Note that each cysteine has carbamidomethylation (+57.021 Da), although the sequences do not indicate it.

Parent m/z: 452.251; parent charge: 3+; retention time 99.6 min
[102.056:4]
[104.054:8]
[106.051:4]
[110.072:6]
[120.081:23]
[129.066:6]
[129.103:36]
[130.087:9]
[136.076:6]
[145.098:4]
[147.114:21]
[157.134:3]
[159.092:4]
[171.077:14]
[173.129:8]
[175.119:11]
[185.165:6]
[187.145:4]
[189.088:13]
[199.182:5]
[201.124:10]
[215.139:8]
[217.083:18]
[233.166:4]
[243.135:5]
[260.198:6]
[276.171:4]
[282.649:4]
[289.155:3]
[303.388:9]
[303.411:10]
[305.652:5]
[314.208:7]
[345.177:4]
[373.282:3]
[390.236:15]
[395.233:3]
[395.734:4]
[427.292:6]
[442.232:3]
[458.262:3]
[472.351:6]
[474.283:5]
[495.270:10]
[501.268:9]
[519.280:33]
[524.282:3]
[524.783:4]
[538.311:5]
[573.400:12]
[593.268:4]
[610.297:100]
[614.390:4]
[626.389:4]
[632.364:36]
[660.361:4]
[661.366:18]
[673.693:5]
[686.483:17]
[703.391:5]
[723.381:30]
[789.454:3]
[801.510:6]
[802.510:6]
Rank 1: [Gln->pyro-Glu]-QRINDLIESGVK
Posterior probability: 99%
Modified residues: cyclisation to pyroglutamate on the N-terminus | Molecular formula: C58H99N17O20 | Theoretical neutral mass: 1353.7252 Da | Bonds covered: 6 of 11 | Stretches of unproven order: Q1-N4, S9-V11
Ions assigned:
102.056  E immonium
129.103  y1-H2O
130.087  y1-NH3
147.114  y1
189.088  int(ES-CO)
215.139  int(IE-CO)
217.083  int(ES)
243.135  int(IE)
305.652  b5^2
390.236  y4
495.270  b4
501.268  y5-H2O
519.280  y5
593.268  b5-NH3
610.297  b5
632.364  y6
723.381  b6

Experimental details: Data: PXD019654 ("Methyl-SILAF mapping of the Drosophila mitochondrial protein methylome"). The sample was obtained from Drosophila melanogaster. The peptides come from proteins digested with trypsin. The experiment used HCD for fragmentation.